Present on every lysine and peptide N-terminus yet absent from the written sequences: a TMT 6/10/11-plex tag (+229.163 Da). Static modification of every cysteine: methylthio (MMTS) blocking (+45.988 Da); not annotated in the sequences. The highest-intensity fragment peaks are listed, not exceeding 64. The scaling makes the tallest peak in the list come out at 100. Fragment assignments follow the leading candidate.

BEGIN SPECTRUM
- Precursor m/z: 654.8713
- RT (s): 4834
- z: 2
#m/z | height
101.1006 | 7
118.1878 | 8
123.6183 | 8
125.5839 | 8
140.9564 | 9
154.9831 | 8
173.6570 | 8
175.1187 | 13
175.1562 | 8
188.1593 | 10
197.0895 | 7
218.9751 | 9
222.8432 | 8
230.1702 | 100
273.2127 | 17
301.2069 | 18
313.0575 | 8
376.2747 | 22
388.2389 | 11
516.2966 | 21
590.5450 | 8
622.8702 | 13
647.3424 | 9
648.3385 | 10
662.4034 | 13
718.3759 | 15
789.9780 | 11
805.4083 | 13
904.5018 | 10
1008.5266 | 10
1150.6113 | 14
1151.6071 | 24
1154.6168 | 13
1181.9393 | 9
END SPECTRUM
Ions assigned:
230.1702 → cleaved tag
273.2127 → a1
301.2069 → b1
376.2747 → y1
388.2389 → b2
516.2966 → b3
647.3424 → b4
662.4034 → y4
718.3759 → b5
805.4083 → b6
1008.5266 → y7
Proposed peptide: ASQMASQK
P(correct): 99%
Modifications: only the fixed ones | Chemical formula: C49[13C]8H99N13[15N]2O17S | Intensity explained: 52% | Bonds covered: 7 of 7 | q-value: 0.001 | Protein: Nebulette (NEBL, A0A5F9D632) | Position in protein: 515-522 | Observed mass: 1307.728 Da | Order not shown by the fragments: none

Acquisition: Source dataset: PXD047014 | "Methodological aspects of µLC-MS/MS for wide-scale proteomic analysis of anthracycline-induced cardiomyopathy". Organism(s): Oryctolagus cuniculus. Sample details: strain: New Zealand White; material: left ventricular myocardium; tmt channels: daunorubicin-treated and saline control, 3 animals each. Proteolysis: trypsin. Instrument: Q Exactive, HCD.